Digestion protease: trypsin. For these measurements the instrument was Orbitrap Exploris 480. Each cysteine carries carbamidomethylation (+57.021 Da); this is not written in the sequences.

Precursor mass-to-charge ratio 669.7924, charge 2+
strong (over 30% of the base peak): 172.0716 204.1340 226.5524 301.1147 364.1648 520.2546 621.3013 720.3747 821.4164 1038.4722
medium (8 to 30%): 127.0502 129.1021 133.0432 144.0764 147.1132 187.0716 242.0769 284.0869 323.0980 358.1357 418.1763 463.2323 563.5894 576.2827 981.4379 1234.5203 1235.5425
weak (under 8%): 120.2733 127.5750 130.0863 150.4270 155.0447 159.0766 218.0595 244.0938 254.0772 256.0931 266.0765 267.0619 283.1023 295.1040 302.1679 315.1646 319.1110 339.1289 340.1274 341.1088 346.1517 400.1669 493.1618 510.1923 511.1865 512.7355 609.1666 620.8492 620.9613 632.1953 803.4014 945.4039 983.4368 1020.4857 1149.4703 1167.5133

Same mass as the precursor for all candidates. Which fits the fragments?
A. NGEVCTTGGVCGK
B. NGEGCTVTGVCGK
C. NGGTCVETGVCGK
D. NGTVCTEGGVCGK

Select B (NGEGCTVTGVCGK).

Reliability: almost certain, 99%
Marked peaks:
ion	m/z
y1	147.11
y2	204.13
y3	364.16
y4	463.23
y5	520.25
y6	621.30
y7	720.37
y8	821.42
y9	981.44
y10	1038.47
y11	1167.51
b2	172.07
b3	301.11
b4	358.14
y1-H2O	129.10
y1-NH3	130.09
y3-H2O	346.15
y8-H2O	803.40
b2-NH3	155.04
b3-H2O	283.10
b3-NH3	284.09
b4-H2O	340.13
b4-NH3	341.11
a2	144.08
internal TG	159.08
internal GE	187.07
internal GC	218.06
internal GEG	244.09
internal GCTV	418.18
C(cam) immonium	133.04